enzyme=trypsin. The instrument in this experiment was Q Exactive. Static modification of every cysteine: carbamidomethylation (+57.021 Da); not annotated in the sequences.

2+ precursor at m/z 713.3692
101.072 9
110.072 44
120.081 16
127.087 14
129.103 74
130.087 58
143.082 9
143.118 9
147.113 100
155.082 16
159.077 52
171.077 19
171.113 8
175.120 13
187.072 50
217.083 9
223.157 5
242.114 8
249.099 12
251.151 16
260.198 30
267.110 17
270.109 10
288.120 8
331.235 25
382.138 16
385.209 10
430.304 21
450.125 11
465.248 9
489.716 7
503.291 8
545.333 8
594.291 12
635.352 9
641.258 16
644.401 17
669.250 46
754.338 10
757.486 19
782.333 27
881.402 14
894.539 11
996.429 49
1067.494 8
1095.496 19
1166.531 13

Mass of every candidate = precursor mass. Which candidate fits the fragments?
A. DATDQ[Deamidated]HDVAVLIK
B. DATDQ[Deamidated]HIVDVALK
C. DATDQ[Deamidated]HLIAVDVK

Best fit: B
b and y ions that find a matching peak: 8 for A, 16 for B and 8 for C.

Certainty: almost certain, 98%
Explained peaks: 110.072 is immonium H, 129.103 is y1-H2O, 130.087 is y1-NH3, 143.118 is int. VA-CO, 147.113 is y1, 159.077 is a2, 171.113 is int. VA, 187.072 is b2, 217.083 is int. TD, 223.157 is int. HI-CO, 251.151 is int. HI, 260.198 is y2, 267.110 is int. Q[Deamidated]H, 270.109 is b3-H2O, 288.120 is b3, 331.235 is y3, 382.138 is int. DQ[Deamidated]H, 385.209 is int. VDVA, 430.304 is y4, 465.248 is int. HIVD, 489.716 is b9-H2O++, 503.291 is y9-H2O++, 545.333 is y5, 641.258 is a6, 644.401 is y6, 669.250 is b6, 754.338 is a7, 757.486 is y7, 782.333 is b7, 881.402 is b8, 894.539 is y8, 996.429 is b9, 1095.496 is b10, 1166.531 is b11